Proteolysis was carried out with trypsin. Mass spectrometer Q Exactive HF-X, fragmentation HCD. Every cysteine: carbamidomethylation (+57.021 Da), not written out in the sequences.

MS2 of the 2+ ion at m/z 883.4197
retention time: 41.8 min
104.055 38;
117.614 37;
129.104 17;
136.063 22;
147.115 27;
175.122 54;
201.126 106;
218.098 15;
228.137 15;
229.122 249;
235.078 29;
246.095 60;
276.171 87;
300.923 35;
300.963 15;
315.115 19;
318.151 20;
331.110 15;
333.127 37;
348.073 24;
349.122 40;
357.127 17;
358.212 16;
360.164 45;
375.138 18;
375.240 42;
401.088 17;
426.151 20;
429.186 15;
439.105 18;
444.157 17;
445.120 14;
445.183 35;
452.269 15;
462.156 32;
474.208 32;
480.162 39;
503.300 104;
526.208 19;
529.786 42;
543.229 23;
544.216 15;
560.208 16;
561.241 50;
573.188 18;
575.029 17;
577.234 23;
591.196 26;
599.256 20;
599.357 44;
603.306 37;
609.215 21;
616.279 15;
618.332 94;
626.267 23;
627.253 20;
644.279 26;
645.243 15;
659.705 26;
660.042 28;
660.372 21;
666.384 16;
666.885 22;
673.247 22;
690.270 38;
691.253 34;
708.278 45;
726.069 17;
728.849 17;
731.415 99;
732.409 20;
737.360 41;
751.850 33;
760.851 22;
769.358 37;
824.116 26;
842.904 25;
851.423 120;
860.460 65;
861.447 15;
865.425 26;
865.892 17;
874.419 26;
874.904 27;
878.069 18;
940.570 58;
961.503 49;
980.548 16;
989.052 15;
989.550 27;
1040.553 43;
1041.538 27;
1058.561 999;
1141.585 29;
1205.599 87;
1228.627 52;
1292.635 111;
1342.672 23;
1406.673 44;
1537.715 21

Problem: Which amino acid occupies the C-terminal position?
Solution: That is arginine (R).

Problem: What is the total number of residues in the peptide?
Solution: 15 residues long.

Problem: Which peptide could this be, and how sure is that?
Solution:
* VEMNSM[+15.9949]PTELDQVTR (0.99)

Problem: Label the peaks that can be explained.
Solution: 104.055 immonium M | 175.122 y1 | 201.126 a2 | 218.098 internal MN-CO | 228.137 internal QV | 229.122 b2 | 235.078 internal SM[+15.9949] | 246.095 internal MN | 276.171 y2 | 315.115 internal MNS-H2O | 331.110 internal NSM[+15.9949]-H2O | 333.127 internal MNS | 349.122 internal NSM[+15.9949] | 357.127 internal EMN-H2O | 358.212 y3-NH3 | 360.164 b3 | 375.138 internal EMN | 375.240 y3 | 474.208 b4 | 480.162 internal MNSM[+15.9949] | 503.300 y4 | 529.786 y9^2+ | 543.229 b5-H2O | 544.216 b5-NH3 | 561.241 b5 | 603.306 y10^2+ | 618.332 y5 | 644.279 b6-CH4SO | 690.270 b6-H2O | 691.253 b6-NH3 | 708.278 b6 | 731.415 y6 | 737.360 y13-CH4SO^2+ | 760.851 y13-NH3^2+ | 769.358 y13^2+ | 851.423 p-CH4SO^2+ | 860.460 y7 | 874.419 p-H2O^2+ | 874.904 p-NH3^2+ | 961.503 y8 | 1040.553 y9-H2O | 1041.538 y9-NH3 | 1058.561 y9 | 1205.599 y10 | 1228.627 y11-CH4SO | 1292.635 y11 | 1342.672 y12-CH4SO | 1406.673 y12 | 1537.715 y13